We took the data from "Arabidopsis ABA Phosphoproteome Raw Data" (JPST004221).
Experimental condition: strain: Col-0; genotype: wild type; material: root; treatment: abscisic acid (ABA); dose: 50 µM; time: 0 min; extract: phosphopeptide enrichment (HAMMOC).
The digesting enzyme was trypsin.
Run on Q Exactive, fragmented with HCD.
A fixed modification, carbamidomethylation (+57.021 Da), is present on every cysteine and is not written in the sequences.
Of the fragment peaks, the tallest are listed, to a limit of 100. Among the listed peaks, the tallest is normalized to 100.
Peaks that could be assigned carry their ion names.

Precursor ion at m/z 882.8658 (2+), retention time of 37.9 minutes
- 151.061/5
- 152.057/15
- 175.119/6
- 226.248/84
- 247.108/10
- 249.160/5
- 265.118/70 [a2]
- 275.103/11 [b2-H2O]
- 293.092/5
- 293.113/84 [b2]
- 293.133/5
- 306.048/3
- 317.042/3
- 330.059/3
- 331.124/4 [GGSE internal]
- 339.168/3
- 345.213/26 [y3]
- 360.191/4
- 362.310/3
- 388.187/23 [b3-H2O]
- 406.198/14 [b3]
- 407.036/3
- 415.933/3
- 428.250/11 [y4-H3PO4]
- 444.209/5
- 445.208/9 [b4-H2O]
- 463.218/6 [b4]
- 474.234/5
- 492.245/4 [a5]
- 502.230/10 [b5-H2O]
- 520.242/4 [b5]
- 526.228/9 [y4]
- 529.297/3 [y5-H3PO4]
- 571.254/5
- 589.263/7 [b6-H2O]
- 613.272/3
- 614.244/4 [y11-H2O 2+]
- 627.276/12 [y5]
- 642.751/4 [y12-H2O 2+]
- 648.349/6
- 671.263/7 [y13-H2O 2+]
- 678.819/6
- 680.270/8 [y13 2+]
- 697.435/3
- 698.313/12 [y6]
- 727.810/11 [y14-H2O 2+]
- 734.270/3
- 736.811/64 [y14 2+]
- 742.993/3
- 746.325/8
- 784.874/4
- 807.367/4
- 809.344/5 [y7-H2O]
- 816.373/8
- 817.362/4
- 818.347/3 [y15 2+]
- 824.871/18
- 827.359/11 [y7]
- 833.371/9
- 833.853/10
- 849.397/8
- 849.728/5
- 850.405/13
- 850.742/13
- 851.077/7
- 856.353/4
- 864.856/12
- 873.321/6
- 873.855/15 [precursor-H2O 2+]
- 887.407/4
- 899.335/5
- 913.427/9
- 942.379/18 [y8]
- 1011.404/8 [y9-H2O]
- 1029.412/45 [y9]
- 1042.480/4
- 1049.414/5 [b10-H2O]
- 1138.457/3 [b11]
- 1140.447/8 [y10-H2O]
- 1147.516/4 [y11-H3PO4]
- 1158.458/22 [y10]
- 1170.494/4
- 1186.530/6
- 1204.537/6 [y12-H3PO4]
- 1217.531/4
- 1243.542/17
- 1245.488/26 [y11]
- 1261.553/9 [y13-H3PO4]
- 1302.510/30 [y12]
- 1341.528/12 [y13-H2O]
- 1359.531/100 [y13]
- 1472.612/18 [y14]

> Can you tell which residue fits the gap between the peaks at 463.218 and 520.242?
Observed difference: 57.024. Matching residue: glycine (G). Residue mass: 57.021.

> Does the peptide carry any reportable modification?
Yes, namely phosphorylation on T13.

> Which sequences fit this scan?
EYLGGSESDEATT(+79.97)PTK (confidence 0.98)

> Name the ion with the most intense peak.
What appears at m/z 1359.531 is y13, namely the last 13 residues (GGSESDEATTPTK), charge 1+.

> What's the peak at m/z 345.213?
That's y3 at m/z 345.213, in other words the last 3 residues (PTK), charge 1+.

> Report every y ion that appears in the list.
y3, y4, y5, y6, y7, y8, y9, y10, y11, y12, y13, y14 and y15.